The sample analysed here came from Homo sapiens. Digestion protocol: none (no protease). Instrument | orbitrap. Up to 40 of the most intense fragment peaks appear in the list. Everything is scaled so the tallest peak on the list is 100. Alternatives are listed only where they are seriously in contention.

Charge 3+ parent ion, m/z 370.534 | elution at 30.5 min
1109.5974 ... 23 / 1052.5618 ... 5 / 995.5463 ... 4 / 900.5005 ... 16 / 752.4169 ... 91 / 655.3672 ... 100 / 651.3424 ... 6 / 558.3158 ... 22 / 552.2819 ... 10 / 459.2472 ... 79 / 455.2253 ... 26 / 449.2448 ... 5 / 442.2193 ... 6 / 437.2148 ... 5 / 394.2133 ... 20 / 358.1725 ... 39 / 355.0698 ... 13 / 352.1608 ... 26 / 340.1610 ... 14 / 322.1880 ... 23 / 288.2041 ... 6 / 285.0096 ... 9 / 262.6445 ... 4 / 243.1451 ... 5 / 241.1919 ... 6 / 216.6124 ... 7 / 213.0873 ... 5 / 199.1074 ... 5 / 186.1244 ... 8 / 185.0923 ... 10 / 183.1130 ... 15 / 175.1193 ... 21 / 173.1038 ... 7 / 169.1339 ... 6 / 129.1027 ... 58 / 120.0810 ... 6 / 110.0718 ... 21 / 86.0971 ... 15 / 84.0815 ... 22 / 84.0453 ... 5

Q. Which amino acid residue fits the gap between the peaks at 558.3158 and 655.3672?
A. Observed 97.0514, residue mass 97.0528, matched to proline (P).

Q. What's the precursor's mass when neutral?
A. First m/z − 1.00728, then × 3: 1108.580 Da.

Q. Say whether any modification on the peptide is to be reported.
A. No reportable modification.

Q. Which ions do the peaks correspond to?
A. 175.1193: y1 +R | 322.1880: y2 +F | 459.2472: y3 +H | 558.3158: y4 +V | 655.3672: y5 +P | 752.4169: y6 +P | 995.5463: y8 +KD | 1052.5618: y9 +G | 243.1451: b3 +GGK | 358.1725: b4 +D | 455.2253: b5 +P | 552.2819: b6 +P | 651.3424: b7 +V | 442.2193: y3-NH3 | 340.1610: b4-H2O | 437.2148: b5-H2O | 185.0923: internal-DP-CO | 186.1244: internal-GK | 213.0873: internal-DP | 84.0815: imm. K-NH3 | 110.0718: imm. H | 120.0810: imm. F

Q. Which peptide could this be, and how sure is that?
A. GGKDPPVHFR, 99%